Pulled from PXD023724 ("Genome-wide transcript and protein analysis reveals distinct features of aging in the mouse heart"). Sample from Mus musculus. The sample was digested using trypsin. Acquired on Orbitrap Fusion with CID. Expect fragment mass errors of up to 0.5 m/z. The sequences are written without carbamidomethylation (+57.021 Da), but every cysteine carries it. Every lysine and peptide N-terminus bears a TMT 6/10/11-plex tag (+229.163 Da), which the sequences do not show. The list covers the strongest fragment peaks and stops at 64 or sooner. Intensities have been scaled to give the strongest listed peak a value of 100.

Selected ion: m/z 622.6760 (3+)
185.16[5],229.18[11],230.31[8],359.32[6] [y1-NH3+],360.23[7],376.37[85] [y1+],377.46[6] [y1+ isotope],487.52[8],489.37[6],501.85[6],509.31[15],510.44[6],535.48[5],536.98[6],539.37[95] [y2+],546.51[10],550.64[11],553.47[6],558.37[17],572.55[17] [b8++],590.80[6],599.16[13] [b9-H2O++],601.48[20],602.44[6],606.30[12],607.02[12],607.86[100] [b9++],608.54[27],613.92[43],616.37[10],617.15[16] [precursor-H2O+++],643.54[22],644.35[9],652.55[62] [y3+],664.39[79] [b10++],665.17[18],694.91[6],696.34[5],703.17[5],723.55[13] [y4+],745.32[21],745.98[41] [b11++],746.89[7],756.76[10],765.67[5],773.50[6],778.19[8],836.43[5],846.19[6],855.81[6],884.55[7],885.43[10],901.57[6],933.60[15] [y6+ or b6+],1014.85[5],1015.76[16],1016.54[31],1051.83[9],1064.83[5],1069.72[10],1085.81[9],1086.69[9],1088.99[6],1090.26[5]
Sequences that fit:
* TCQQEGPLALYK: confident, 99%
Modified residues: only the fixed ones | Elemental formula: C77[13C]8H138N18[15N]2O24S | Intensity explained: 51% | Species: Mus musculus | Order taken from the database: T1-L8